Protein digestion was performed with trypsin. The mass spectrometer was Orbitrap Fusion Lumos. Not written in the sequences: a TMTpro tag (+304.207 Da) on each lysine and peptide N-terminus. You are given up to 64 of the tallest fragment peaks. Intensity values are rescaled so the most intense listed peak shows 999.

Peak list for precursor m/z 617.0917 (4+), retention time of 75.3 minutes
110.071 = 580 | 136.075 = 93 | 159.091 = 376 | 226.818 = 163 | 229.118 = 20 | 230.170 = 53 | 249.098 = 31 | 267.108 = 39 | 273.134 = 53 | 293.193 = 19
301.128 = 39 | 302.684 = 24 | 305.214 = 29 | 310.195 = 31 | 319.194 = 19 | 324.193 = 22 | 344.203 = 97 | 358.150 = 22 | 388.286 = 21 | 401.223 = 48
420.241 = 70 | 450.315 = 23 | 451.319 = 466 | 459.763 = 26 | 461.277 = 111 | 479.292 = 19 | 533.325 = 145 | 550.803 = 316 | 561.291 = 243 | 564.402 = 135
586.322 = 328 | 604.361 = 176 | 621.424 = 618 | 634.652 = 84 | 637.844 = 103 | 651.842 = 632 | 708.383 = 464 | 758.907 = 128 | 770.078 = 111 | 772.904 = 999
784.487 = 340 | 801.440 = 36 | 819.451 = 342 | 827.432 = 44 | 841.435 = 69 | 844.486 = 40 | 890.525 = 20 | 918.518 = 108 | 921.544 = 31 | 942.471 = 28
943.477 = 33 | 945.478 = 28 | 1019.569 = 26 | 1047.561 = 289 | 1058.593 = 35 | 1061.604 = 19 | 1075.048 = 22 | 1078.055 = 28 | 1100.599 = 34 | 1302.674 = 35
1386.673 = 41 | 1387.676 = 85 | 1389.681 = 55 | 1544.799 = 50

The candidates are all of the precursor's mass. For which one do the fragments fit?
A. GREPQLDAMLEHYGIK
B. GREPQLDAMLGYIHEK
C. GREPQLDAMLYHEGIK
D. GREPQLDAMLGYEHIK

Result: A, GREPQLDAMLEHYGIK. How many b and y ions match? 18 for A, 8 for B, 11 for C and 10 for D.

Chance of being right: 0.99
Identified fragments: 110.071 = immonium H; 136.075 = immonium Y; 229.118 = internal LD; 249.098 = internal EH-H2O; 267.108 = internal EH; 273.134 = internal HY-CO; 301.128 = internal HY; 305.214 = tag ion; 324.193 = b3²⁺; 358.150 = internal HYG; 451.319 = y1; 461.277 = y5²⁺; 550.803 = b7²⁺; 561.291 = b12³⁺; 564.402 = y2; 586.322 = b8²⁺; 621.424 = y3; 634.652 = b14³⁺; 651.842 = b9²⁺; 708.383 = b10²⁺; 772.904 = b11²⁺; 784.487 = y4; 841.435 = b12²⁺; 921.544 = y5; 942.471 = b14-H2O²⁺; 1100.599 = b7; 1302.674 = b9; 1544.799 = b11